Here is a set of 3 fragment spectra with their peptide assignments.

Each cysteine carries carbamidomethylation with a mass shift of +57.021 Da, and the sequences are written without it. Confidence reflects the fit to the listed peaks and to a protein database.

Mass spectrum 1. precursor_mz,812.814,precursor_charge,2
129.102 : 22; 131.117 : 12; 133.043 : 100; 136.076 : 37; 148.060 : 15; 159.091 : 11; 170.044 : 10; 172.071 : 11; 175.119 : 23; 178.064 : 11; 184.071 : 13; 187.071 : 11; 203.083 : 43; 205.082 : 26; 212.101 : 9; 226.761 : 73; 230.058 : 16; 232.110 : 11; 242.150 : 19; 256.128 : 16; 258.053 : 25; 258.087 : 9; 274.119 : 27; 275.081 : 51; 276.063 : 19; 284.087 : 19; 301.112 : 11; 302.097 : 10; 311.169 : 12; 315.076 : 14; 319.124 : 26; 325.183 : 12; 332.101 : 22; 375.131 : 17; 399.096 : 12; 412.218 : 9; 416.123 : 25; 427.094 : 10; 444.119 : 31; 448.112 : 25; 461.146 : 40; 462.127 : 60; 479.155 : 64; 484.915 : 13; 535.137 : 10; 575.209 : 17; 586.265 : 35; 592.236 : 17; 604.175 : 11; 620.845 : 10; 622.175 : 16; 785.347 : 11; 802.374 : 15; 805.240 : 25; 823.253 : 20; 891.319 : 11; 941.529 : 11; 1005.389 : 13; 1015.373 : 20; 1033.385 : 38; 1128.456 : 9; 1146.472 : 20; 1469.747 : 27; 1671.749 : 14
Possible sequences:
#1 SSCDGDSGGPLICNGE: 0.90
From protein: BATXSVSP6 (A0A1L8D674)
Precursor neutral mass: 1623.613 Da
Peak labels:
129.102 : 22 ?; 131.117 : 12 ?; 133.043 : 100 immonium C(cam); 136.076 : 37 ?; 148.060 : 15 y(1); 159.091 : 11 ?; 170.044 : 10 ?; 172.071 : 11 ?; 175.119 : 23 ?; 178.064 : 11 ?; 184.071 : 13 ?; 187.071 : 11 y(2)-18; 203.083 : 43 ?; 205.082 : 26 y(2); 212.101 : 9 GGP internal; 226.761 : 73 ?; 230.058 : 16 ?; 232.110 : 11 ?; 242.150 : 19 ?; 256.128 : 16 ?; 258.053 : 25 ?; 258.087 : 9 ?; 274.119 : 27 ?; 275.081 : 51 ?; 276.063 : 19 ?; 284.087 : 19 ?; 301.112 : 11 y(3)-18; 302.097 : 10 y(3)-17; 311.169 : 12 ?; 315.076 : 14 ?; 319.124 : 26 y(3); 325.183 : 12 GGPL internal; 332.101 : 22 CNG internal; 375.131 : 17 ?; 399.096 : 12 ?; 412.218 : 9 ?; 416.123 : 25 ?; 427.094 : 10 ?; 444.119 : 31 ?; 448.112 : 25 CDGD internal; 461.146 : 40 y(4)-18; 462.127 : 60 y(4)-17; 479.155 : 64 y(4); 484.915 : 13 ?; 535.137 : 10 ?; 575.209 : 17 y(5)-17; 586.265 : 35 ?; 592.236 : 17 y(5); 604.175 : 11 ?; 620.845 : 10 ?; 622.175 : 16 b(6); 785.347 : 11 y(7)-17; 802.374 : 15 y(7); 805.240 : 25 b(9)-18; 823.253 : 20 b(9); 891.319 : 11 ?; 941.529 : 11 ?; 1005.389 : 13 a(11); 1015.373 : 20 b(11)-18; 1033.385 : 38 b(11); 1128.456 : 9 b(12)-18; 1146.472 : 20 b(12); 1469.747 : 27 ?; 1671.749 : 14 ?

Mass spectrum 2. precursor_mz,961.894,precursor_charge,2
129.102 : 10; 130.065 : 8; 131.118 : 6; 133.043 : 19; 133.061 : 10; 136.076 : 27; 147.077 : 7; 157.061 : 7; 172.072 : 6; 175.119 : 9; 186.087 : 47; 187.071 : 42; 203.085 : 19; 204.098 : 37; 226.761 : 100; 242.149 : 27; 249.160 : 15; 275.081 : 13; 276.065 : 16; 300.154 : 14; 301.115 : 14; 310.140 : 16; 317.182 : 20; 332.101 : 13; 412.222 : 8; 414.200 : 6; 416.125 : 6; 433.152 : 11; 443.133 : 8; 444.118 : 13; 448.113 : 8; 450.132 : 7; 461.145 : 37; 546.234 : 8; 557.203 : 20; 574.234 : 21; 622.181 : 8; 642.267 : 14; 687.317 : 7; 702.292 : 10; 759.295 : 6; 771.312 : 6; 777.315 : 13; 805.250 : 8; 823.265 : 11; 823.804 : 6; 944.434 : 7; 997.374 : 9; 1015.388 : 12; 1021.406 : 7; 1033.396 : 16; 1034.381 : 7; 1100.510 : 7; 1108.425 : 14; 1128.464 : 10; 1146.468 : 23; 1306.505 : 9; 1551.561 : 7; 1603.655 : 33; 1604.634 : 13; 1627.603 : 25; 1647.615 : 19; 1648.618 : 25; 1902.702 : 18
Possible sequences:
#1 SSCDGDSGGPLICNGELQG: 0.90
From protein: BATXSVSP6 (A0A1L8D674)
Precursor neutral mass: 1921.773 Da
Peak labels:
129.102 : 10 ?; 130.065 : 8 ?; 131.118 : 6 ?; 133.043 : 19 immonium C(cam); 133.061 : 10 ?; 136.076 : 27 ?; 147.077 : 7 a(2); 157.061 : 7 b(2)-18; 172.072 : 6 ?; 175.119 : 9 ?; 186.087 : 47 y(2)-18; 187.071 : 42 y(2)-17; 203.085 : 19 ?; 204.098 : 37 y(2); 226.761 : 100 ?; 242.149 : 27 ?; 249.160 : 15 ?; 275.081 : 13 ?; 276.065 : 16 ?; 300.154 : 14 y(3)-17; 301.115 : 14 NGE internal; 310.140 : 16 ?; 317.182 : 20 y(3); 332.101 : 13 CNG internal; 412.222 : 8 ?; 414.200 : 6 NGEL internal; 416.125 : 6 ?; 433.152 : 11 ?; 443.133 : 8 ?; 444.118 : 13 ?; 448.113 : 8 CDGD internal; 450.132 : 7 b(4); 461.145 : 37 CNGE internal; 546.234 : 8 ?; 557.203 : 20 ?; 574.234 : 21 ?; 622.181 : 8 b(6); 642.267 : 14 ?; 687.317 : 7 ?; 702.292 : 10 ?; 759.295 : 6 y(7)-18; 771.312 : 6 ?; 777.315 : 13 y(7); 805.250 : 8 b(9)-18; 823.265 : 11 b(9); 823.804 : 6 ?; 944.434 : 7 ?; 997.374 : 9 ?; 1015.388 : 12 b(11)-18; 1021.406 : 7 ?; 1033.396 : 16 b(11); 1034.381 : 7 ?; 1100.510 : 7 ?; 1108.425 : 14 ?; 1128.464 : 10 b(12)-18; 1146.468 : 23 b(12); 1306.505 : 9 b(13); 1551.561 : 7 ?; 1603.655 : 33 ?; 1604.634 : 13 ?; 1627.603 : 25 ?; 1647.615 : 19 ?; 1648.618 : 25 ?; 1902.702 : 18 ?

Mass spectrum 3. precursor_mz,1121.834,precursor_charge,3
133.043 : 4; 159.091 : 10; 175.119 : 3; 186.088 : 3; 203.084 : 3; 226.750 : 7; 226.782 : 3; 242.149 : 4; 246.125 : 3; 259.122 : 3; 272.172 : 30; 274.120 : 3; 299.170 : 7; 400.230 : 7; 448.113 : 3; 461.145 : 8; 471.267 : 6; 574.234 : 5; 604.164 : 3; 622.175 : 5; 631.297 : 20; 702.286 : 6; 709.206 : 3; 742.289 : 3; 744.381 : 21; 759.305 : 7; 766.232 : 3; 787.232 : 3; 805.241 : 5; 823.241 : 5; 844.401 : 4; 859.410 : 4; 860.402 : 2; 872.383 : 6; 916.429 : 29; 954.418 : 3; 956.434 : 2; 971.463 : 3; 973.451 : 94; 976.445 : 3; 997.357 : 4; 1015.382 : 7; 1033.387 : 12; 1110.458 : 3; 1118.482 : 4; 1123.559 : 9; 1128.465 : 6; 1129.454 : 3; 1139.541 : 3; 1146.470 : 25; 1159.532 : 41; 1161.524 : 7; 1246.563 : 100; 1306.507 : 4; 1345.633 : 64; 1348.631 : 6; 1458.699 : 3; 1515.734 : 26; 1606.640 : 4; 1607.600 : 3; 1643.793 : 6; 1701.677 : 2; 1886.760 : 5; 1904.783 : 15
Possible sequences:
#1 SSCDGDSGGPLICNGELQGIVSWGGDICAQPR selected as M+1: 0.98
From protein: BATXSVSP6 (A0A1L8D674)
Precursor neutral mass: 3362.480 Da (M+1 peak)
Peak labels:
133.043 : 4 immonium C(cam); 159.091 : 10 immonium W; 175.119 : 3 y(1); 186.088 : 3 QG internal; 203.084 : 3 ?; 226.750 : 7 ?; 226.782 : 3 ?; 242.149 : 4 LQ internal; 246.125 : 3 IC-28 internal; 259.122 : 3 ?; 272.172 : 30 y(2); 274.120 : 3 IC internal; 299.170 : 7 LQG internal; 400.230 : 7 y(3); 448.113 : 3 CDGD internal; 461.145 : 8 CNGE internal; 471.267 : 6 y(4); 574.234 : 5 ?; 604.164 : 3 b(6)-18; 622.175 : 5 b(6); 631.297 : 20 y(5); 702.286 : 6 ?; 709.206 : 3 b(7); 742.289 : 3 ?; 744.381 : 21 y(6); 759.305 : 7 ?; 766.232 : 3 b(8); 787.232 : 3 ?; 805.241 : 5 b(9)-18; 823.241 : 5 ?; 844.401 : 4 ?; 859.410 : 4 y(7); 860.402 : 2 ?; 872.383 : 6 ?; 916.429 : 29 y(8); 954.418 : 3 ?; 956.434 : 2 ?; 971.463 : 3 ?; 973.451 : 94 y(9); 976.445 : 3 ?; 997.357 : 4 ?; 1015.382 : 7 b(11)-18; 1033.387 : 12 b(11); 1110.458 : 3 ?; 1118.482 : 4 a(12); 1123.559 : 9 ?; 1128.465 : 6 b(12)-18; 1129.454 : 3 ?; 1139.541 : 3 ?; 1146.470 : 25 b(12); 1159.532 : 41 y(10); 1161.524 : 7 ?; 1246.563 : 100 y(11); 1306.507 : 4 b(13); 1345.633 : 64 y(12); 1348.631 : 6 ?; 1458.699 : 3 ?; 1515.734 : 26 y(14); 1606.640 : 4 ?; 1607.600 : 3 ?; 1643.793 : 6 y(15); 1701.677 : 2 b(17)-18; 1886.760 : 5 b(19)-18; 1904.783 : 15 b(19)

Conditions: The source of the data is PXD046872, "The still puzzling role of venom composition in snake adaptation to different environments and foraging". Experimental condition: material: venom (pooled per species); extract: in-solution tryptic digest (FASP); setting: wild-caught, Amazon rainforest. The digest was prepared with trypsin. Instrument used: Orbitrap Exploris 480.